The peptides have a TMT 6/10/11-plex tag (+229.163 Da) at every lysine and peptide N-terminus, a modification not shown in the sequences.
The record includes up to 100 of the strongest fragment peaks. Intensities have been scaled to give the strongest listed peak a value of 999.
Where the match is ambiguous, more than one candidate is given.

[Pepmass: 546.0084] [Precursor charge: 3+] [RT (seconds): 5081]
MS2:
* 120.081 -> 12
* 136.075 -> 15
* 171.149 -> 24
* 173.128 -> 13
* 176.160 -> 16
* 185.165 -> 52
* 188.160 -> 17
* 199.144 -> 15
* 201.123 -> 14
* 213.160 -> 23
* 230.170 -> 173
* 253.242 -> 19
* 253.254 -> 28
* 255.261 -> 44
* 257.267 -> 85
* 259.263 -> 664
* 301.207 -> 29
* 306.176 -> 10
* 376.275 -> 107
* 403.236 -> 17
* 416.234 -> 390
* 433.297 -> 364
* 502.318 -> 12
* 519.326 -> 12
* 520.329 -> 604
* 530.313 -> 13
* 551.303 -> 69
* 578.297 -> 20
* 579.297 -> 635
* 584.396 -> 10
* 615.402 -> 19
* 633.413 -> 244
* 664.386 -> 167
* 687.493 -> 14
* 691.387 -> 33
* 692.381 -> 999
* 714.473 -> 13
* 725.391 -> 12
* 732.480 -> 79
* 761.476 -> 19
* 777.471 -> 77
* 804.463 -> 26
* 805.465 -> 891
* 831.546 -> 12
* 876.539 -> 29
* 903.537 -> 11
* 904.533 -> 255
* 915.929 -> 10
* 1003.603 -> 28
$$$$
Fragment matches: 376.275 (y1); 433.297 (y2); 520.329 (y3); 633.413 (y4); 732.480 (y5); 831.546 (y6); 301.207 (b1); 416.234 (b2); 579.297 (b3); 692.381 (b4); 805.465 (b5); 904.533 (b6); 1003.603 (b7); 502.318 (y3-H2O); 615.402 (y4-H2O); 714.473 (y5-H2O); 551.303 (a3); 664.386 (a4); 777.471 (a5); 876.539 (a6); 171.149 (VV-CO internal); 173.128 (LS-CO internal); 185.165 (LV-CO internal); 199.144 (VV internal); 201.123 (LS internal); 213.160 (LV internal); 136.075 (immonium Y); 230.170 (tag ion)
Putative IDs:
1. ADYILVVLSGK, very strong
Modifications: only the fixed ones | Chemical formula: C71[13C]8H132N14[15N]2O20 | Precursor error: +1.3 ppm | Intensity explained: 83% | Bond coverage: 10 of 10 | Neutral mass: 1635.003 Da | Peptide ends: one end was not made by the enzyme | Stretches of unproven order: none

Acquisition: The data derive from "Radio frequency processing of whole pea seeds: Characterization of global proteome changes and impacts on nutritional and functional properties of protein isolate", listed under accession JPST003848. The specimen is from Lathyrus oleraceus subsp. oleraceus. Recorded for this sample: material: seed protein isolate. Proteolysis was carried out with trypsin. Tandem mass spectra were obtained on Q Exactive.